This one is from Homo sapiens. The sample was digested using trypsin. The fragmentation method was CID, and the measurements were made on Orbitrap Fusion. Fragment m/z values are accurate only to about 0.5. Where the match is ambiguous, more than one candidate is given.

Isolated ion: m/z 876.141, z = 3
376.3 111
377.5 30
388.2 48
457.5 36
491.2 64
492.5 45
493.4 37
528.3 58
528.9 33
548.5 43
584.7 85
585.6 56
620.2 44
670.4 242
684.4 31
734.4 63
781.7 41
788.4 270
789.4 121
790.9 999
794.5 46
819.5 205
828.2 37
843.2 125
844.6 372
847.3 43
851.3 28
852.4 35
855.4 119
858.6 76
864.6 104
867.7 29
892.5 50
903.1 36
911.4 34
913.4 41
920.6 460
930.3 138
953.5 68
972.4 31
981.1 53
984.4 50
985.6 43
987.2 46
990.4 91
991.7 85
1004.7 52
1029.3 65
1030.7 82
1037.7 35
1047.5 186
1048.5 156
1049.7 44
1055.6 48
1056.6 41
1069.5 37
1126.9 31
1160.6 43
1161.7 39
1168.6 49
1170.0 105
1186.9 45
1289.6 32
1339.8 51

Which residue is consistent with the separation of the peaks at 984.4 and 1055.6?
The gap equals 71.2 and corresponds to alanine (A), which has a residue mass of 71.0.

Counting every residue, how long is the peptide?
Residue count: 23.

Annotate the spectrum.
y(1): 376.3
y(2): 491.2
y(5): 788.4
y(7): 990.4
y(8): 1047.5
y(9): 1160.6
b(2): 388.2
b(6): 684.4
b(9): 913.4
b(10): 984.4
b(11): 1055.6
b(11)++: 528.3
b(12): 1168.6
b(12)++: 584.7
b(15)++: 790.9
b(16)++: 819.5
y(1) 13C: 377.5
y(5) 13C: 789.4
y(8) 13C: 1048.5
b(11) 13C: 1056.6
y(9) 13C: 1161.7

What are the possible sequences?
(+229.16)-SAPGAASAAAALK(+42.01)QLGDSPAEDK(+229.16) - near certain

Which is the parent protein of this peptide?
Zinc finger protein 703 (ZNF703, Q9H7S9), residues 129 to 151.

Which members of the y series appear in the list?
y1, y2, y5, y7, y8 and y9.

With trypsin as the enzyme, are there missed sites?
None present.

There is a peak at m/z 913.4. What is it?
Ion b(9) is the peak at m/z 913.4: the first 9 residues (SAPGAASAA), charge 1+.